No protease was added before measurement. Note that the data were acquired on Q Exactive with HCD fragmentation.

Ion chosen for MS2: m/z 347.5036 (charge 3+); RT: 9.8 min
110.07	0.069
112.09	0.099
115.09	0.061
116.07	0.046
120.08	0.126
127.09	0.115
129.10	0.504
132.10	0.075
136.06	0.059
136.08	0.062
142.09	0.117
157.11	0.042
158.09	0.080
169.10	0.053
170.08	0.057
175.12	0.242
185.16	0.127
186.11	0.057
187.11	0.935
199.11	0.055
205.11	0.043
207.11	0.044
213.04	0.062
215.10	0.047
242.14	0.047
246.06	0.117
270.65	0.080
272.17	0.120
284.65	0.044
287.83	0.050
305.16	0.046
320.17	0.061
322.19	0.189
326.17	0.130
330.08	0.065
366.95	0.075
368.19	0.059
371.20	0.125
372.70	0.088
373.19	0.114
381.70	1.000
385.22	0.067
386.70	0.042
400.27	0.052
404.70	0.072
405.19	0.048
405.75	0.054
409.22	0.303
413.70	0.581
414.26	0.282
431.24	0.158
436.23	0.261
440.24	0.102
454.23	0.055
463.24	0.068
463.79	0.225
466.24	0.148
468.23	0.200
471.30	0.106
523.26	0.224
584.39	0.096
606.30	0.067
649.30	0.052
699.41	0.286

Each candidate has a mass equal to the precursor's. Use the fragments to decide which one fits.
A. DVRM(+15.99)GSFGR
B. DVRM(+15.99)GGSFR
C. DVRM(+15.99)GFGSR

Option B. The number of matched b and y ions is 8 for A, 11 for B and 8 for C.

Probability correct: 0.99
Marked peaks:
* 381.70 = y7-CH4SO++
* 187.11 = a2
* 413.70 = y7++
* 409.22 = y3
* 175.12 = y1
* 523.26 = y5
* 322.19 = y2
* 431.24 = y8-CH4SO++
* 466.24 = y4
* 326.17 = precursor-CH4SO+++
* 120.08 = F immonium
* 371.20 = b3
* 112.09 = R-NH3 immonium
* 158.09 = y1-NH3
* 404.70 = y7-H2O++
* 463.24 = y8++
* 606.30 = y6-CH4SO
* 186.11 = b3++
* 454.23 = y8-H2O++
* 405.19 = y7-NH3++
* 215.10 = b2
* 305.16 = y2-NH3
* 205.11 = y3++
* 157.11 = y1-H2O